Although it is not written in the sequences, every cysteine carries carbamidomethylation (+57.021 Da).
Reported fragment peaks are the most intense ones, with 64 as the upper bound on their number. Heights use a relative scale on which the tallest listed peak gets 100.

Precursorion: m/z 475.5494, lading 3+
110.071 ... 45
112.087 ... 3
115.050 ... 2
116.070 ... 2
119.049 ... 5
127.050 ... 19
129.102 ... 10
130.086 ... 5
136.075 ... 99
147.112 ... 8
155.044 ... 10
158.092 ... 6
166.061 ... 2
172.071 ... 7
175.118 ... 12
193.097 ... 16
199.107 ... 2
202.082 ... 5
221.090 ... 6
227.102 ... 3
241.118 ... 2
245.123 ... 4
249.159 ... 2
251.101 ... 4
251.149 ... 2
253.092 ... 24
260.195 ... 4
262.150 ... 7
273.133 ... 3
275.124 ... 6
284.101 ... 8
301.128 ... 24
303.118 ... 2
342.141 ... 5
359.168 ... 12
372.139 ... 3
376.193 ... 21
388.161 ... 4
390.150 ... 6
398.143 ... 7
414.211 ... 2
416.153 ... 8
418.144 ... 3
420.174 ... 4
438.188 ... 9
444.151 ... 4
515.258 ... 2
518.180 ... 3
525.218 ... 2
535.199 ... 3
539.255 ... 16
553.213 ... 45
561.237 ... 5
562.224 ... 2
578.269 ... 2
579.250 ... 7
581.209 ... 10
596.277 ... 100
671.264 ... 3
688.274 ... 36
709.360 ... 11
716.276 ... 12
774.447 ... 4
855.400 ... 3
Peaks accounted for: 175.118: y1, 262.150: y2, 376.193: y3, 539.255: y4, 596.277: y5, 709.360: y6, 301.128: b2, 438.188: b3, 553.213: b4, 716.276: b5, 158.092: y1-NH3, 245.123: y2-NH3, 359.168: y3-NH3, 578.269: y5-H2O, 579.250: y5-NH3, 855.400: y7-NH3, 420.174: b3-H2O, 535.199: b4-H2O, 273.133: a2, 525.218: a4, 193.097: int GY-CO, 202.082: int NS, 221.090: int GY, 253.092: int HD, 275.124: int HH, 390.150: int HHD, 416.153: int HDY, 110.071: imm(H), 112.087: imm(R-NH3), 136.075: imm(Y)
Likeliest peptide: YHHDYIGYNSR - 0.99
Modified residues: none
Molecular formula: C64H85N19O19
Monoisotopic mass: 1423.6269 Da
Explained intensity: 73%
Cleavages seen: 9 of 10
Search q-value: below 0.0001
Observed mass: 1423.626 Da
Stretches of unproven order: Y1-H2

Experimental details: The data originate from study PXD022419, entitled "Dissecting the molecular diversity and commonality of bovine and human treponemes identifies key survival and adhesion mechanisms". The sample: material: cell pellet. The protease used was trypsin. Run on Q Exactive.